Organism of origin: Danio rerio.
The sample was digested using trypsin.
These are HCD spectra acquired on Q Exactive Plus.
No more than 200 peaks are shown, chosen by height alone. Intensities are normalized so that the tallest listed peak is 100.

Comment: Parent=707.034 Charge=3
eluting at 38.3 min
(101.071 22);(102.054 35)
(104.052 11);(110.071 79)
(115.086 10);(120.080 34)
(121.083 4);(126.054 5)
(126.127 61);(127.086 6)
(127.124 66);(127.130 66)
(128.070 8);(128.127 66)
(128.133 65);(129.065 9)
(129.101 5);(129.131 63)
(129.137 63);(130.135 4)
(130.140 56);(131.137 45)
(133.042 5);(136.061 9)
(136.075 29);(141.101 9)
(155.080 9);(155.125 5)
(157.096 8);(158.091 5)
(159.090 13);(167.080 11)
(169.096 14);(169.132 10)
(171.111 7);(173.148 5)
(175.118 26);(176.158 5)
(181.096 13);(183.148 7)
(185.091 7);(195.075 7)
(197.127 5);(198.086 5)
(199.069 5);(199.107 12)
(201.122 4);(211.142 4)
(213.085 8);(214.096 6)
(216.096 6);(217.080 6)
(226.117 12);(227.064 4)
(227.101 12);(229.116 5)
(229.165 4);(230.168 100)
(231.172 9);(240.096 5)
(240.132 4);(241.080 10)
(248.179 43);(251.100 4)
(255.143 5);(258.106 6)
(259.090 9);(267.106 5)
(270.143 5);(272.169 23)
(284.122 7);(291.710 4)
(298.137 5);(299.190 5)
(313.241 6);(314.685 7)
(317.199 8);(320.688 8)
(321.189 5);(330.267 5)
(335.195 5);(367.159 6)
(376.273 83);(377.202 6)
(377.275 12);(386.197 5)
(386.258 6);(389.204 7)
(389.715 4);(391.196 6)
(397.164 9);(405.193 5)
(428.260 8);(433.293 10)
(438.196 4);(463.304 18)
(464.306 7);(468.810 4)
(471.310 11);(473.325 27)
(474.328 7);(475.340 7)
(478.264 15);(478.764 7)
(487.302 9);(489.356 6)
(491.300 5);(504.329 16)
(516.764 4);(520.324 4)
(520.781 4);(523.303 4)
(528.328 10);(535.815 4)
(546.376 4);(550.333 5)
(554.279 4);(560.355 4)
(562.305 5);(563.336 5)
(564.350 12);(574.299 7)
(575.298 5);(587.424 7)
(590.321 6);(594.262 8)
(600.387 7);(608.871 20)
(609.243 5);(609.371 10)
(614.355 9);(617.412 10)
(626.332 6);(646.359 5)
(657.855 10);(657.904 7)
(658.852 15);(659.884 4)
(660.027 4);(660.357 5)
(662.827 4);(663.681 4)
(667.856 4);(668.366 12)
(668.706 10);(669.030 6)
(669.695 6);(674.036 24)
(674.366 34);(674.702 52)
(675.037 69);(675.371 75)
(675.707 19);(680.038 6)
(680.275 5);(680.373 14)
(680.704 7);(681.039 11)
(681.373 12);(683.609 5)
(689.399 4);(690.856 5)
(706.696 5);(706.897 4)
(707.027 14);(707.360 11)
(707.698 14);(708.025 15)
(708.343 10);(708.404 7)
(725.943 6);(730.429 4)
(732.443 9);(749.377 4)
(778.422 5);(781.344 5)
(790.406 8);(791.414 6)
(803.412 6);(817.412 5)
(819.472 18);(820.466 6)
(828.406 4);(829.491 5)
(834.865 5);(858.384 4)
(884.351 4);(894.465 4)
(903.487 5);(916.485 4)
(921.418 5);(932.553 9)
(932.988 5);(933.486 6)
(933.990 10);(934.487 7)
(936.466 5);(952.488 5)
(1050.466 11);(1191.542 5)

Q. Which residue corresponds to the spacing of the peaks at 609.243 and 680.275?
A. The step is 71.032; alanine (A) has residue mass 71.037 and matches it.

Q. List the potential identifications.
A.
- [+229.1629]-S[+79.9663]PDALQEHLSDLQK[+229.1629] (prob. 99%)

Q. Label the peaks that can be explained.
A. 101.071: imm. Q; 102.054: imm. E; 110.071: imm. H; 126.127: tag reporter; 127.124: tag reporter; 127.130: tag reporter; 128.127: tag reporter; 128.133: tag reporter; 129.131: tag reporter; 129.137: tag reporter; 130.135: tag reporter; 130.140: tag reporter; 131.137: tag reporter; 230.168: tag ion; 231.172: tag ion isotope; 284.122: int. PDA; 376.273: y1; 377.275: y1 isotope; 397.164: b1; 487.302: y2-NH3; 504.329: y2; 594.262: b8^2+; 600.387: y3-NH3; 609.243: b3; 617.412: y3; 674.366: precursor-H3PO4^3+; 674.702: precursor-H3PO4^3+ isotope; 675.037: precursor-H3PO4^3+ 2nd isotope; 675.371: precursor-H3PO4^3+ 3rd isotope; 680.275: b4; 707.027: precursor^3+; 707.360: precursor^3+ isotope; 707.698: precursor^3+ 2nd isotope; 732.443: y4; 819.472: y5; 921.418: b6; 932.553: y6; 952.488: b7-H3PO4; 1050.466: b7

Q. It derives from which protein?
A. Zinc finger homeobox protein 3 (zfhx4, F6NXU9), residues 1332 to 1345.